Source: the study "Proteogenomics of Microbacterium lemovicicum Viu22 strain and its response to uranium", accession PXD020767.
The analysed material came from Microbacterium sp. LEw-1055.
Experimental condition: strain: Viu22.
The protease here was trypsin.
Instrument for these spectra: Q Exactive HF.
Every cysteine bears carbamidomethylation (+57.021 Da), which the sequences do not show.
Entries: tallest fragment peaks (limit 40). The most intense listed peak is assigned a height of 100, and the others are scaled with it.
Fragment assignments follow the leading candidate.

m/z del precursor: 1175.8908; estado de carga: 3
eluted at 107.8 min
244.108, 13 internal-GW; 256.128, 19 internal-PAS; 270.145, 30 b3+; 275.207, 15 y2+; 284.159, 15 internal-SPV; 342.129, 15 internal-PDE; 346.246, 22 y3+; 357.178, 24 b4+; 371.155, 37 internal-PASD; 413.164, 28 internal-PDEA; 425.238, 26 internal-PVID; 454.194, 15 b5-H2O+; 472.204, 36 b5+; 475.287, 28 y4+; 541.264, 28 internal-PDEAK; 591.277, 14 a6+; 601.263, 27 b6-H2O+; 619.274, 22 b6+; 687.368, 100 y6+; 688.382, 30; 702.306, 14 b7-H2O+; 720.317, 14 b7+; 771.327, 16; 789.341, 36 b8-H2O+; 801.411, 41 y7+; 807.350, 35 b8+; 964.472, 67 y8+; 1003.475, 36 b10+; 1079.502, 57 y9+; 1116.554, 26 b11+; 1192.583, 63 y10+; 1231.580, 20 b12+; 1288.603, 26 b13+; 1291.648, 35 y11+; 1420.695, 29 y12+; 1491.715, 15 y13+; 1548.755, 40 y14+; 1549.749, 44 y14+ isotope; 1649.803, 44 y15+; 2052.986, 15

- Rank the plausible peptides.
  TPASDFTSPVIDGWSDSLTGAEVLDYNPDEAKK
Posterior probability: 98%

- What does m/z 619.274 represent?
  The annotation at m/z 619.274 is b6+, which stands for the first 6 residues (TPASDF), charge 1+.

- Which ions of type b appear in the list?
  b3, b4, b5, b6, b7, b8, b10, b11, b12 and b13.

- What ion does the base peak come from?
  The ion y6+ gives the peak at m/z 687.368; it corresponds to the last 6 residues (PDEAKK), charge 1+.